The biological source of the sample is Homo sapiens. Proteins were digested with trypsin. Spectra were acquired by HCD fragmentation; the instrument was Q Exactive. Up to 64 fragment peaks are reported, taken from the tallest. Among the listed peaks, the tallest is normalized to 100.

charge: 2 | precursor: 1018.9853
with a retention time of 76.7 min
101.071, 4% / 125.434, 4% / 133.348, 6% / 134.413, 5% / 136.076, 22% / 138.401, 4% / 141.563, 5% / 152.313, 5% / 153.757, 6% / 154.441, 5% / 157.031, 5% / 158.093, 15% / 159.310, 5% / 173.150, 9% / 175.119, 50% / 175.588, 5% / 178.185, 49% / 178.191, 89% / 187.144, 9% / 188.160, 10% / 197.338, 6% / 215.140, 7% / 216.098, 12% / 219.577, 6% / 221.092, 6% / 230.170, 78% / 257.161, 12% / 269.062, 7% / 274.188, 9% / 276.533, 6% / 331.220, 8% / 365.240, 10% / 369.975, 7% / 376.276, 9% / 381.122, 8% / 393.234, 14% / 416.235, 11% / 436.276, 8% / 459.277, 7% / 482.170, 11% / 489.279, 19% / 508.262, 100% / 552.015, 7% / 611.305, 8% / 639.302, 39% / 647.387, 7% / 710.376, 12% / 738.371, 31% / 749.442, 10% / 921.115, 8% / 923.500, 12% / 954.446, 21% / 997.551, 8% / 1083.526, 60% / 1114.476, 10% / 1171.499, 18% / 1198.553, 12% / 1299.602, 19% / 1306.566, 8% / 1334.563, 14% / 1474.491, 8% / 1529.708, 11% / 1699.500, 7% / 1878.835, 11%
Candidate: [TMT6plex]-YDMVTDC[Carbamidomethyl]GYTISQVR 99%
Calculated monoisotopic mass: 2035.9546 Da
Mass error: +0.7 ppm
Bond coverage: 12 of 14
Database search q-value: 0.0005
Source protein: Olfactomedin-like protein 3 (OLFML3, Q9NRN5)
Position in protein: 129-143
Species: Homo sapiens
Precursor neutral mass: 2035.956 Da
Ions assigned:
- 101.07: Imm-Q
- 136.08: Imm-Y
- 158.09: y1-NH3
- 175.12: y1
- 187.14: TI-CO internal
- 215.14: TI internal
- 216.10: SQ internal
- 221.09: GY internal
- 230.17: whole tag
- 257.16: y2-NH3
- 274.19: y2
- 365.24: a1
- 381.12: C[Carbamidomethyl]GY internal
- 393.23: b1
- 482.17: C[Carbamidomethyl]GYT internal
- 489.28: y4
- 508.26: b2
- 611.31: a3
- 639.30: b3
- 710.38: a4
- 738.37: b4
- 923.50: y8
- 954.45: b6
- 1083.53: y9
- 1114.48: b7
- 1171.50: b8
- 1198.55: y10
- 1299.60: y11
- 1306.57: a9
- 1334.56: b9
- 1529.71: y13